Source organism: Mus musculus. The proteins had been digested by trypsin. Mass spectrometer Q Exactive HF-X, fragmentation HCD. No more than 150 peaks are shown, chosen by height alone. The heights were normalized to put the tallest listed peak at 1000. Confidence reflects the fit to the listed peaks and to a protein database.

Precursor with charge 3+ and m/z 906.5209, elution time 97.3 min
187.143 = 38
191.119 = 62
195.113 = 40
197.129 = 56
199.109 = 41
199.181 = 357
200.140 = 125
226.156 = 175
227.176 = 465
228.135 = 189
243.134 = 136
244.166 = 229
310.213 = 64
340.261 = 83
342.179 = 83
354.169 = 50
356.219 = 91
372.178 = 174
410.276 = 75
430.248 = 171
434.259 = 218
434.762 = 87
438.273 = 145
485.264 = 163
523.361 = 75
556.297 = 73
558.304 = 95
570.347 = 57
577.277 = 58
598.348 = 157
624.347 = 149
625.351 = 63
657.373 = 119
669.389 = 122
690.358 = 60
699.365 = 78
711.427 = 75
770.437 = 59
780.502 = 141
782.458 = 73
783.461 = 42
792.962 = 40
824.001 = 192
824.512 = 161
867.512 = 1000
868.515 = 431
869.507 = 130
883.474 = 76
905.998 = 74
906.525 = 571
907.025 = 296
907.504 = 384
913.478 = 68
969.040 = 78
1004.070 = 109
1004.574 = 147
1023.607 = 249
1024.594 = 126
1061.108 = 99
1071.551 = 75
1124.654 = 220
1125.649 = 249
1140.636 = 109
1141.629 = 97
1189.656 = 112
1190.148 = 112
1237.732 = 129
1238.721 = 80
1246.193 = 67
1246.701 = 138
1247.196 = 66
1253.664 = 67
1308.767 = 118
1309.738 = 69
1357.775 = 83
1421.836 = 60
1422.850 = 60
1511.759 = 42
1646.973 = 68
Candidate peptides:
#1 ILLEELASSDPKLALTGVPIVQWPK - 99%
Formula: C127H209N29O36
Precursor mass error: -0.2 ppm
Share of listed intensity explained: 72%
Cleavages seen: 17 of 24
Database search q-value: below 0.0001
Protein's organism: Mus musculus
Precursor neutral mass: 2716.541 Da
Order not shown by the fragments: S9-D10, P11-K12, G17-V18, P19-I20, P24-K25
Peaks accounted for: 867.51 y7, 906.53 precursor^3, 227.18 b2, 868.52 y7+i, 199.18 a2, 1125.65 y10+i, 1023.61 y9, 244.17 y2, 1124.65 y10, 434.26 y7^2, 824.00 y15^2, 228.14 int. VQ, 226.16 y2-H2O, 372.18 int. LEE, 430.25 y3, 485.26 int. LLEE, 598.35 b5, 1004.57 y19^2+i, 438.27 int. PIVQ, 1246.70 y23^2+i, 243.13 int. LE, 869.51 b8, 1237.73 y11, 200.14 int. VQ-CO, 657.37 y5, 1308.77 y12, 1189.66 y22^2, 1190.15 y22^2+i, 1004.07 y19^2, 558.30 y4, 356.22 int. LLE, 434.76 y7^2+i, 340.26 b3, 711.43 b6, 410.28 int. PKLA, 523.36 int. PKLAL, 1071.55 b10, 782.46 b7, 1246.19 y23^2, 1247.20 y23^2+2i, 310.21 int. VPI, 1421.84 y13, 1422.85 y13+i, 570.35 a5, 197.13 int. VP, 354.17 int. LEE-H2O, 783.46 b7+i